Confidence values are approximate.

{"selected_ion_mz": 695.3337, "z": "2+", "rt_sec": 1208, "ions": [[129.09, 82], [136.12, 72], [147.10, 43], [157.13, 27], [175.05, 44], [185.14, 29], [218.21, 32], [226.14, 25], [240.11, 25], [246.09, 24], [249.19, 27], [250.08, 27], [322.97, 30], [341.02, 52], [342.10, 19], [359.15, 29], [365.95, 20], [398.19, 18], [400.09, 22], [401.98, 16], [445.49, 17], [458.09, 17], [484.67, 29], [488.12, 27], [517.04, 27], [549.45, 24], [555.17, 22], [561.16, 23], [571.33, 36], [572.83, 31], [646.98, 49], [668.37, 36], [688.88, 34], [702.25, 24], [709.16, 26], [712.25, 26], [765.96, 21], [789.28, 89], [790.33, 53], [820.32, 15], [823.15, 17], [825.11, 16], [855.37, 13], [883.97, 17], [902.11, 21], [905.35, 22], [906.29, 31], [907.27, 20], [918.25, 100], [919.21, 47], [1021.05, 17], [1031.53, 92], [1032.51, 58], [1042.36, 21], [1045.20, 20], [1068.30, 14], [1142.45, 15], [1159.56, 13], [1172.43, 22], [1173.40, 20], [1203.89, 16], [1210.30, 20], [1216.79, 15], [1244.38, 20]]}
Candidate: ETQIESNNDLAR [near certain]
PTMs: none | Elemental formula: C55H92N18O24 | Mass error: -0.2 ppm | Protein: Ankyrin repeat and zinc finger domain-containing protein 1 isoform X1 (ankzf1.L, A0A1L8EVK1) | Residues: 416-427
Peak annotations: 157.13 (y1-18), 175.05 (y1), 246.09 (y2), 341.02 (b3-18 or y3-18), 359.15 (y3 or b3), 702.25 (y6), 789.28 (y7), 790.33 (y7 M+1), 918.25 (y8), 919.21 (y8 M+1), 1031.53 (y9), 1032.51 (y9 M+1), 1142.45 (y10-17), 1159.56 (y10)

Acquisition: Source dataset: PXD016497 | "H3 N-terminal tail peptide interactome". The sample under study is from Xenopus laevis. Sample details: material: egg extract; extract: biotinylated H3.3 N-terminal tail peptide pull-down, streptavidin beads. Digestion: trypsin. Run on Orbitrap Fusion, fragmented with HCD. The fragment scans are low resolution (about ±0.5 m/z).